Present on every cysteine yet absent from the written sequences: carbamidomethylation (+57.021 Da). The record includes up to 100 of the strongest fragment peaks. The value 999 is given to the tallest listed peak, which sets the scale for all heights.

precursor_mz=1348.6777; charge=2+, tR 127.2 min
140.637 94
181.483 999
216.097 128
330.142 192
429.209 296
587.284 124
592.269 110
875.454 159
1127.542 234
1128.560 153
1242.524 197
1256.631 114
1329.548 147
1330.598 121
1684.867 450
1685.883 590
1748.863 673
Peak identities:
* 1748.86 = y15
* 216.10 = b2 +NT
* 330.14 = b3 +N
* 429.21 = b4 +V
* 592.27 = b5 +Y
* 1684.87 = y15-CH4SO
* 1685.88 = y15-CH4SO 13C
Suggested sequence: NTNVYVSGLPPDITVDEFIQLM[+15.9949]SK
Posterior probability: 60%
Neutral mass: 2695.341 Da

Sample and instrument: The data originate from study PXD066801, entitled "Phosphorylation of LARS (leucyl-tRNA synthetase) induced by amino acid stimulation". The sample comes from Homo sapiens. Conditions of this sample: strain: HEK293T; material: cells; genotype: overexpression of FLAG-tagged LARS; extract: anti-FLAG affinity purification, in-gel digest of LARS band. Protease for the digest: trypsin. Measurements were performed with Orbitrap Eclipse as the instrument.